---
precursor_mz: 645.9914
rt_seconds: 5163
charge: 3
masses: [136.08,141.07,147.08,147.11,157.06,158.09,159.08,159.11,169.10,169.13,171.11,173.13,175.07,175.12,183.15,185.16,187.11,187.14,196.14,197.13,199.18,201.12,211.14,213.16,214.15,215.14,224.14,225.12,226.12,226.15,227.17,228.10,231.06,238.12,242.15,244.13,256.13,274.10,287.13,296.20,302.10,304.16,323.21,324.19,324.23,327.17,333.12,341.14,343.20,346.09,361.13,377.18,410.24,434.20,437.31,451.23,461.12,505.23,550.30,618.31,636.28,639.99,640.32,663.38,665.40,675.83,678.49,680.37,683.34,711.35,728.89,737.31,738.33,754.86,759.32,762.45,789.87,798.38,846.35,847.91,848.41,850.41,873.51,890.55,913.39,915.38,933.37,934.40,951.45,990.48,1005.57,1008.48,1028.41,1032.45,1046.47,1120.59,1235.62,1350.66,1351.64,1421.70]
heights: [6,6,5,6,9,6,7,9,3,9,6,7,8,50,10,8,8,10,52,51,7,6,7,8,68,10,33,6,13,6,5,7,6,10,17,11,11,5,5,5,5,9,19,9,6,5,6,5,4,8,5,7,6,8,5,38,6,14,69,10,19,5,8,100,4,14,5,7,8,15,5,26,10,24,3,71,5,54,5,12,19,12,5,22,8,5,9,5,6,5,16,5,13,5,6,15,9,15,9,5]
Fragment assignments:
mz,ion
141.07,internal-SA-H2O
147.08,internal-SS-CO
157.06,internal-SS-H2O
158.09,y1-NH3
159.08,internal-SA
159.11,internal-VS-CO
169.10,internal-VS-H2O
175.07,internal-SS
175.12,y1
185.16,internal-IV-CO
187.11,internal-VS
213.16,internal-IV
214.15,a2
224.14,b2-H2O
225.12,b2-NH3
226.12,y3^2
231.06,internal-DD
242.15,b2
244.13,internal-DK
274.10,internal-SAD
287.13,y2-NH3
302.10,internal-ADD
304.16,y2
323.21,b3-H2O
324.19,b3-NH3
343.20,internal-DKV
346.09,internal-DDD
361.13,internal-SSAD
410.24,b4-H2O
434.20,y3-NH3
451.23,y3
461.12,internal-DDDD
550.30,y4
618.31,y10^2
639.99,p-H2O^3
640.32,p-H2O^3 isotope
663.38,y5
675.83,y11^2
683.34,b7-H2O
711.35,y12^2
754.86,y13^2
762.45,y6
789.87,y14-NH3^2
798.38,y14^2
847.91,y15^2
848.41,y15^2 isotope
890.55,y7
913.39,b9-H2O
1005.57,y8
1028.41,b10-H2O
1120.59,y9
1235.62,y10
1350.66,y11
1421.70,y12
Peptide call: QIVSSADDDDKVIVFER
Certainty: firm, 99%
Other contenders: none found
Molecular formula: C83H134N22O31
Calculated mass: 1934.9585 Da
Precursor mass error: -3.2 ppm
Explained intensity: 68%
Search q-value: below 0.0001

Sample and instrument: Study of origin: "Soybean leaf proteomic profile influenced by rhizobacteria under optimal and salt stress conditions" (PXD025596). Sample source (organism): Glycine max. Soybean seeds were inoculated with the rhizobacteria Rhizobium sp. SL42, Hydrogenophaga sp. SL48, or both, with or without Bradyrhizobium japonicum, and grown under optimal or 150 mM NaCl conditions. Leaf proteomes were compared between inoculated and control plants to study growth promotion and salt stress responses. Leaf protein extracted with a plant total protein kit after methanol/acetone washes, tryptic digestion, shotgun LC-MS/MS on Orbitrap, Mascot search against soybean RefSeq. Recorded for this sample: material: leaf; setting: growth chamber, vermiculite; time: 28 days after planting. Proteolysis was carried out with trypsin. The data come from Q Exactive HF.